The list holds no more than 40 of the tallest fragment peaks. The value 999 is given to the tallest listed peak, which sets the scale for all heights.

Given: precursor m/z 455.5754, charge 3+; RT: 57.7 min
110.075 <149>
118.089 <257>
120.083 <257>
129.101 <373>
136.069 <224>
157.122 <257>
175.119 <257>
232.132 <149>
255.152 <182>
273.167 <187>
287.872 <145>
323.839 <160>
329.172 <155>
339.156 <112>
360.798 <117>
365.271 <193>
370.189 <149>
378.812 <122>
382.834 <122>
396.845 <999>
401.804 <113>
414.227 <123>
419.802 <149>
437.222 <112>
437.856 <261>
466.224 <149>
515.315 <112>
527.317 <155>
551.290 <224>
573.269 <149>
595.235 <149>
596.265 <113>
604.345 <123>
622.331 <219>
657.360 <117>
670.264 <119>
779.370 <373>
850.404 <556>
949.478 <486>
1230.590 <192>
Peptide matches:
- ALDVNHEAVLAGGV (prob. 0.90)
Modified residues: none | Molecular formula: C59H97N17O20 | Monoisotopic mass: 1363.7096 Da | Error: -3.8 ppm | Explained intensity: 25% | Cleavages seen: 5 of 13 | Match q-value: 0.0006 | Measured neutral mass: 1363.704 Da
Peak labels:
| m/z | ion |
|---|---|
| 118.089 | y1 |
| 232.132 | y3 |
| 515.315 | y6 |
| 779.370 | b7 |
| 850.404 | b8 |
| 949.478 | b9 |
| 1230.590 | b13-NH3 |

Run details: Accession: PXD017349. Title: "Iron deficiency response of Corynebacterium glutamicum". The sample was sourced from Corynebacterium glutamicum ATCC 13032. Cells disrupted by bead beating; soluble proteins digested in solution with trypsin; ultrafiltered through a 10 kDa filter; nanoLC-MS/MS shotgun (DDA) and SWATH-MS on a TripleTOF 6600. The sample: strain: ATCC 13032; genotype: wild type; material: cells; medium: glucose minimal medium; time: late exponential phase; treatment: regular iron; dose: 36 µM iron. Enzymatic digestion was performed using trypsin. MS/MS acquired on TripleTOF 6600.